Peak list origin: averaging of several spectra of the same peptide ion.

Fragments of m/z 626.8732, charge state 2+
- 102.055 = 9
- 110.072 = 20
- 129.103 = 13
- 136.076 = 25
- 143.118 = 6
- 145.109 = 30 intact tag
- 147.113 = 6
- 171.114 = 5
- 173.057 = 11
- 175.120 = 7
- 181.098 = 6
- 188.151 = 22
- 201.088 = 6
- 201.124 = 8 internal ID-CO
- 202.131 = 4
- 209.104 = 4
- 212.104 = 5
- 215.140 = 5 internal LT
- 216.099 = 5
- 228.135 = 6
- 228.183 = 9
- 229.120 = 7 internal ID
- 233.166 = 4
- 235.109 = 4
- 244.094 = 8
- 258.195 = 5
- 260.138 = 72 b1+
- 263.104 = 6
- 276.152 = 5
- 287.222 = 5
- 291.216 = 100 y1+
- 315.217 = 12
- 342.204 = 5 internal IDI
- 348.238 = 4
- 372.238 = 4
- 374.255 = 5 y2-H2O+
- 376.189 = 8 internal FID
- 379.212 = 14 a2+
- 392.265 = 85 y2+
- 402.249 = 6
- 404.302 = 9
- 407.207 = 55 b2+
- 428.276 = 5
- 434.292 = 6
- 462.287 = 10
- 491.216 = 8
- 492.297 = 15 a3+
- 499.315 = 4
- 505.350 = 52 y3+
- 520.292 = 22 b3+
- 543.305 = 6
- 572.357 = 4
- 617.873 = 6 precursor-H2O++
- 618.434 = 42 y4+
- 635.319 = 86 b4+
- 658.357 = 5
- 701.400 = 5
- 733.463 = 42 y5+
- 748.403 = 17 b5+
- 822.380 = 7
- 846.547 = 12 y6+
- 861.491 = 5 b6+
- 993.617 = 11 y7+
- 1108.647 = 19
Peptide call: (+144.10)-DFIDILTK(+144.10)
Reliability: almost certain
Mods: an iTRAQ 4-plex tag on the N-terminus and an iTRAQ 4-plex tag on K8
Formula: C53[13C]6H97N11[15N]2O16
Monoisotopic mass: 1251.7318 Da

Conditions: Sample from Plasmodium falciparum. The spectra were recorded with HCD fragmentation.